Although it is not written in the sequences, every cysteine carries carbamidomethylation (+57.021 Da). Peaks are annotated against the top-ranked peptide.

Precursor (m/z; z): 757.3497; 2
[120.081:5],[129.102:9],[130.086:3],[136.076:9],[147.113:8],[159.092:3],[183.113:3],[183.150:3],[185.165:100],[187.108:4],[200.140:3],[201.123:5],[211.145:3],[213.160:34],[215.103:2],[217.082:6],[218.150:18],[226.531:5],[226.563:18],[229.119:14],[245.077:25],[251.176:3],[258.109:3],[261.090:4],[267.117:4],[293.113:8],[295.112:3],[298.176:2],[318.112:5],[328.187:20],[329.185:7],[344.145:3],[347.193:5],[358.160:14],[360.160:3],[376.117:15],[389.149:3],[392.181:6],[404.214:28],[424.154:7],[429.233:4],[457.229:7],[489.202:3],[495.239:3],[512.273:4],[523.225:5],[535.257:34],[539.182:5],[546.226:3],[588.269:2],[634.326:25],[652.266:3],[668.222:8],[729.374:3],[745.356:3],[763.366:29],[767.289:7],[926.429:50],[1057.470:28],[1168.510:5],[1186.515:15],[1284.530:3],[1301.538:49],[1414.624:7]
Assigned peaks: [(147.11, "y1"), (218.15, "y2"), (347.19, "y3"), (404.21, "y4"), (535.26, "y5"), (634.33, "y6"), (763.37, "y7"), (926.43, "y8"), (1057.47, "y9"), (1186.52, "y10"), (1301.54, "y11"), (1414.62, "y12"), (213.16, "b2"), (328.19, "b3"), (457.23, "b4"), (588.27, "b5"), (129.10, "y1-H2O"), (130.09, "y1-NH3"), (200.14, "y2-H2O"), (201.12, "y2-NH3"), (329.19, "y3-H2O"), (745.36, "y7-H2O"), (1168.51, "y10-H2O"), (185.17, "a2"), (429.23, "a4"), (217.08, "int DE-CO"), (229.12, "int LD"), (245.08, "int DE"), (258.11, "int GEA"), (261.09, "int EM"), (267.12, "int MY-CO"), (293.11, "int YE"), (295.11, "int MY"), (318.11, "int MGE"), (358.16, "int LDE"), (360.16, "int EVM"), (376.12, "int DEM"), (389.15, "int MGEA"), (392.18, "int YEV"), (424.15, "int EMY"), (489.20, "int LDEM"), (523.23, "int MYEV"), (539.18, "int DEMY"), (136.08, "imm Y")]
Proposed peptide: VLDEMYEVMGEAK [0.99]
Mods: none
Matched intensity: 88%
From protein: Methenyl tetrahydrofolate cyclohydrolase (Ferpe_1443, H9UDC1)
Position in protein: 180-192
Order taken from the database: none

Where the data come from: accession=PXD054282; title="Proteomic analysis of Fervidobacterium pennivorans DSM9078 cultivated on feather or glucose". The sample analysed here came from Fervidobacterium pennivorans DSM 9078. Recorded for this sample: strain: DSM 9078; genome: CP003260. Peptides were produced with trypsin as the protease. The mass spectrometer used for acquisition was Orbitrap Exploris 480.